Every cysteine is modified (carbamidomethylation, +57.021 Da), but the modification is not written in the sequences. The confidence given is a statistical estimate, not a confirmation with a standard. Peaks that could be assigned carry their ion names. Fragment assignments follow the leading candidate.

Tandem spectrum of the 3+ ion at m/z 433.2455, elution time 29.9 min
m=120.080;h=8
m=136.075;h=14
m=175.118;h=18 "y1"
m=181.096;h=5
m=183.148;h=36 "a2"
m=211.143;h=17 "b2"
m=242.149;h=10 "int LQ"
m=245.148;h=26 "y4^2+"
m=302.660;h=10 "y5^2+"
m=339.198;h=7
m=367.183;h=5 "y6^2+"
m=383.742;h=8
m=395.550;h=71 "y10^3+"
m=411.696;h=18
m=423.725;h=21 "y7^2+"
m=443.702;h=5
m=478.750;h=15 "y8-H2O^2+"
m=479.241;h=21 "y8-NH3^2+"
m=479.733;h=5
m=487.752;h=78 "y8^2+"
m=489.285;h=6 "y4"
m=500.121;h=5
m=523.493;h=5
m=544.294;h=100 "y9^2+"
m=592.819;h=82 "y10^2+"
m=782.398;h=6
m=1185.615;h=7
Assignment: LPLQIEDASRR [very high, 99%]
Modifications: none
Elemental formula: C55H96N18O18
Calculated mass: 1296.7150 Da
Error: -0.3 ppm
Cleavages seen: 8 of 10
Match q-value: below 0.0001
Protein: Aspartate--tRNA ligase, cytoplasmic (dars-1, Q03577)
Residues: 176-186
Organism: Caenorhabditis elegans
Order not fixed by the main ion series: A8-R10

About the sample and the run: Taxon: Caenorhabditis elegans. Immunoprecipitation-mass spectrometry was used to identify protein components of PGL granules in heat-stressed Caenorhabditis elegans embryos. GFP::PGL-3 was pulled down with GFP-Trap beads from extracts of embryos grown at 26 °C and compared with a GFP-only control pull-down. Conditions of this sample: material: embryos; treatment: heat stress (26 °C); extract: GFP-Trap immunoprecipitation. Enzyme: trypsin. The instrument was Orbitrap Exploris 480, and the fragmentation method was HCD.